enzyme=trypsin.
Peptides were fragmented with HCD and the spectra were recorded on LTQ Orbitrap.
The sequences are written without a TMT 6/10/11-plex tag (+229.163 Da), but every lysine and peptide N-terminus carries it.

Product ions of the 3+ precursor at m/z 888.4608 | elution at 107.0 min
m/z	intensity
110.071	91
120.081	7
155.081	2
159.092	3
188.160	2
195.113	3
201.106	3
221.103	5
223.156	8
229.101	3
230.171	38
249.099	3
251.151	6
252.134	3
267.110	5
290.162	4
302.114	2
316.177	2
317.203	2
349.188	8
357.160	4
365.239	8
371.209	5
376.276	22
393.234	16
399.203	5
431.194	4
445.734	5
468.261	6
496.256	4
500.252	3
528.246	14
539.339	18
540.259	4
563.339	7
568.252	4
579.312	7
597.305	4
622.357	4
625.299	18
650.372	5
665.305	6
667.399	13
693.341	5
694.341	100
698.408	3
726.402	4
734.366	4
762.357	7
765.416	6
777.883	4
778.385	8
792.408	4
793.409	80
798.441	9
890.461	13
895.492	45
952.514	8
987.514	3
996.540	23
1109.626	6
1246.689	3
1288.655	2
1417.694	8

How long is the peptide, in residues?
18 residues in total.

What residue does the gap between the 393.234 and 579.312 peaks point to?
The spacing of 186.078 matches tryptophan (W), whose residue mass is 186.079.

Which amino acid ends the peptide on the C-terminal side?
Lysine [K].

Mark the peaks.
376.28 = y1 +K | 539.34 = y2 +Y | 667.40 = y3 +Q | 798.44 = y4 +M | 895.49 = y5 +P | 996.54 = y6 +T | 1109.63 = y7 +I | 1246.69 = y8 +H | 393.23 = b1 +Y | 579.31 = b2 +W | 694.34 = b3 +D | 793.41 = b4 +V | 890.46 = b5 +P | 987.51 = b6 +P | 1288.66 = b9 +PGF | 1417.69 = b10 +E | 777.88 = b11^2+ +H | 650.37 = y3-17 | 365.24 = a1 | 765.42 = a4 | 155.08 = int(PG) | 195.11 = int(PP) | 201.11 = int(PM-28) | 223.16 = int(HI-28) | 229.10 = int(PM) | 249.10 = int(EH-18) | 251.15 = int(HI) | 252.13 = int(PPG) | 267.11 = int(EH) | 302.11 = int(WD) | 349.19 = int(PPPG) | 357.16 = int(PMQ) | 399.20 = int(PPGF) | 431.19 = int(PGFE) | 496.26 = int(PPPGF) | 528.25 = int(PPGFE) | 568.25 = int(PGFEH) | 625.30 = int(PPPGFE) | 665.31 = int(PPGFEH) | 110.07 = imm. H | 120.08 = imm. F | 159.09 = imm. W | 230.17 = whole tag

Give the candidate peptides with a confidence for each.
YWDVPPPGFEHITPMQYK - 0.99

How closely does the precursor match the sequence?
Taking 888.4626 as the calculated m/z, the error equals -2.0 ppm.

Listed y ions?
y1, y2, y3, y4, y5, y6, y7 and y8.